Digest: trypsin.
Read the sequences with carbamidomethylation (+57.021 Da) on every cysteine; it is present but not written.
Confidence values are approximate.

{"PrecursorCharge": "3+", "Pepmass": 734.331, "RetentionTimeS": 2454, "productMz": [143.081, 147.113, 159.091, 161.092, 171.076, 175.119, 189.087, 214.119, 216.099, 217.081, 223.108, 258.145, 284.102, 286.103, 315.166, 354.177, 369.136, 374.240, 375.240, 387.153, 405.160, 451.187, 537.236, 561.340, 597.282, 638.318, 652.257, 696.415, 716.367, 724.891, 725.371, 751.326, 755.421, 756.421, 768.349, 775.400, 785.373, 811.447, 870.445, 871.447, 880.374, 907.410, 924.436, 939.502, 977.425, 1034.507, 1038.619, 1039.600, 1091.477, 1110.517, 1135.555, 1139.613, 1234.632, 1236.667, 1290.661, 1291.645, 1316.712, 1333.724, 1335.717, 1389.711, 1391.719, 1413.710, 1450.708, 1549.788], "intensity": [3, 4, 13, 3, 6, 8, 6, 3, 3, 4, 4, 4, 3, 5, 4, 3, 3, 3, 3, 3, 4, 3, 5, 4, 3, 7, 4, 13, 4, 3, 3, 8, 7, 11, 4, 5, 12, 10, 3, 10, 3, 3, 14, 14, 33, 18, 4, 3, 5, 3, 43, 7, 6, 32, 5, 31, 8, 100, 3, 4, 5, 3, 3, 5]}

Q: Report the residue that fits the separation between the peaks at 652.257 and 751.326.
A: The peaks are 99.069 apart, matching valine (V) with residue mass 99.068.

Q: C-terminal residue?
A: Lysine, symbol K.

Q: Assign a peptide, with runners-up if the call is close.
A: HSVCINGK[Formyl]WNPEVDCTEK
Confidence: 90%

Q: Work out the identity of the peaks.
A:
m/z 147.113: y1
m/z 159.091: imm(W)
m/z 258.145: y2-H2O
m/z 537.236: y4
m/z 597.282: b5
m/z 652.257: y5
m/z 751.326: y6
m/z 768.349: b7
m/z 880.374: y7
m/z 907.410: b8-NH3
m/z 924.436: b8
m/z 977.425: y8
m/z 1091.477: y9
m/z 1110.517: b9

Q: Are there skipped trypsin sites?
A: Zero missed sites.

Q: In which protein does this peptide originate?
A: Complement factor H-related protein 5 (CFHR5, Q9BXR6), residues 367 to 384.